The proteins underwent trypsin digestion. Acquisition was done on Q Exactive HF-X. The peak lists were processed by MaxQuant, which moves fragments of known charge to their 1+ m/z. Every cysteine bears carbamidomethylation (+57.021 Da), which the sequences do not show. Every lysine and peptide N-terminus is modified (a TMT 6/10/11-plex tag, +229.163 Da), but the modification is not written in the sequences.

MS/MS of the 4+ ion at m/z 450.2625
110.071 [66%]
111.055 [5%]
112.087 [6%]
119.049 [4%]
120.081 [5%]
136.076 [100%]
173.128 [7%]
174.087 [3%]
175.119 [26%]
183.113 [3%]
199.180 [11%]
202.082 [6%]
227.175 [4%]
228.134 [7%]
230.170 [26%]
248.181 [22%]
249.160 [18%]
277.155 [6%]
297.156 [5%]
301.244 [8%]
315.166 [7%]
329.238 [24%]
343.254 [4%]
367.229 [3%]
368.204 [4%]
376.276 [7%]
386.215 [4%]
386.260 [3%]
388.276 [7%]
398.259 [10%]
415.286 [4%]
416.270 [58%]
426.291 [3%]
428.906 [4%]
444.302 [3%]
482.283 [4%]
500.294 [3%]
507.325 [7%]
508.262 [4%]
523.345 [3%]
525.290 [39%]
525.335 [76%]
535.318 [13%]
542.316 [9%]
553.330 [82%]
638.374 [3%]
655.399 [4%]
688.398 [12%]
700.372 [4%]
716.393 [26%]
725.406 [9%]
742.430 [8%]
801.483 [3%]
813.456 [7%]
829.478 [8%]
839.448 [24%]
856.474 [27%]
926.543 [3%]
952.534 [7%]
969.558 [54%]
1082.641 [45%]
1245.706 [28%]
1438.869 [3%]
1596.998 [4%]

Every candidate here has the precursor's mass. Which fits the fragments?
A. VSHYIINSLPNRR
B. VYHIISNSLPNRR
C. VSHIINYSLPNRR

Answer: A

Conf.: confident
Ions assigned:
  110.071 immonium H
  112.087 immonium R-NH3
  136.076 immonium Y
  174.087 int. NS-CO
  175.119 y1
  199.180 int. II-CO
  202.082 int. NS
  227.175 int. II
  228.134 int. IN
  230.170 intact tag
  249.160 int. YI-CO
  277.155 int. YI
  297.156 int. INS-H2O
  301.244 a1
  315.166 int. INS
  329.238 b1
  368.204 y12++++
  388.276 a2
  398.259 b2-H2O
  416.270 b2
  525.290 y4-NH3
  525.335 a3
  535.318 b3-H2O
  542.316 y4
  553.330 b3
  638.374 y5-NH3
  655.399 y5
  688.398 a4
  716.393 b4
  725.406 y6-NH3
  742.430 y6
  801.483 a5
  829.478 b5
  839.448 y7-NH3
  856.474 y7
  952.534 y8-NH3
  969.558 y8
  1082.641 y9
  1245.706 y10